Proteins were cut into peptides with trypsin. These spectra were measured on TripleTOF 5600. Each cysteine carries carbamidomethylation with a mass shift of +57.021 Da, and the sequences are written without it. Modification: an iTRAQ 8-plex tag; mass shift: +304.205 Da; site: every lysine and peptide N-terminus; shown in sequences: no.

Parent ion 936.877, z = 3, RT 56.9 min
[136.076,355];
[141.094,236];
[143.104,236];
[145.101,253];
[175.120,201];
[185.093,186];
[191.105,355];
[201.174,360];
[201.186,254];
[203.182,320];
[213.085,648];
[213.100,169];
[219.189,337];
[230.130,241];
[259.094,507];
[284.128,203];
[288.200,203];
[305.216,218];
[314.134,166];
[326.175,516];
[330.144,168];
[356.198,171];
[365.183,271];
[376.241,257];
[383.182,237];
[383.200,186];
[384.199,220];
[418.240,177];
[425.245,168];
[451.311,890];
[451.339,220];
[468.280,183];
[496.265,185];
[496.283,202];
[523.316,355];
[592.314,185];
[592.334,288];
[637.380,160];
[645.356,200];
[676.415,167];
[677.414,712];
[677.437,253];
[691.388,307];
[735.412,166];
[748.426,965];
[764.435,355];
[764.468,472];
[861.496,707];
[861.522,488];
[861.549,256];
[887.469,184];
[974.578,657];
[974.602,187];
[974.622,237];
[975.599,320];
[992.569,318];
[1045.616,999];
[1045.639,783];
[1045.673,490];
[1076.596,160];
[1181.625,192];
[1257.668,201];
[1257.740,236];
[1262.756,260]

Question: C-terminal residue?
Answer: K = lysine.

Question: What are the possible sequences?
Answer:
1. ASEVGLLAPDLVAYLDISPEK 99%

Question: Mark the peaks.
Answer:
136.076 → Y immonium
314.134 → int(SPE)
451.311 → y1
592.334 → b3
677.414 → y3
691.388 → b4
748.426 → b5
764.435 → y4
861.496 → b6
974.578 → b7
992.569 → y6
1045.616 → b8